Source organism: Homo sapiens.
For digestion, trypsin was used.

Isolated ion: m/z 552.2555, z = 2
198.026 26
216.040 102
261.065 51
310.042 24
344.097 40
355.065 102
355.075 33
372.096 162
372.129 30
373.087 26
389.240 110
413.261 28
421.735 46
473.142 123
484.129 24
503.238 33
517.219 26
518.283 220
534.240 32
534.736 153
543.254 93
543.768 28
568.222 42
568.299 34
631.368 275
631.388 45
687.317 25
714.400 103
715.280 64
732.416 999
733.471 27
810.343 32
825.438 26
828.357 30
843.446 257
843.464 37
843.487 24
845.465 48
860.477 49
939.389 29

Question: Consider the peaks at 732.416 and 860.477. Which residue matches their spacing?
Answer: A gap of 128.061 fits glutamine (Q), residue mass 128.059.

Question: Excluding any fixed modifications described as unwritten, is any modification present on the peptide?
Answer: Yes; phosphorylation on Y1.

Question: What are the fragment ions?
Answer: 389.24 [y3]; 518.28 [y4]; 631.37 [y5]; 732.42 [y6]; 860.48 [y7]; 372.10 [b2]; 473.14 [b3]; 828.36 [b6]; 714.40 [y6-H2O]; 843.45 [y7-NH3]; 421.74 [y7-H2O++]; 568.22 [b4-H2O]; 810.34 [b6-H2O]; 939.39 [b7-H2O]; 216.04 [a1]; 543.25 [precursor-H2O++]

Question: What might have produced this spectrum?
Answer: {"Y(+79.97)QTLELEK": 0.99}

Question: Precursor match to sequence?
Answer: We calculate m/z 552.2547, so the error is +1.5 ppm.

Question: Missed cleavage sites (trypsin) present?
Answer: The peptide contains none.

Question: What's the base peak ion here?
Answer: Assignment for m/z 732.416: y6, i.e. the last 6 residues (TLELEK), charge 1+.

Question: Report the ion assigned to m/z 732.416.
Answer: m/z 732.416 corresponds to y6, i.e. the last 6 residues (TLELEK), charge 1+.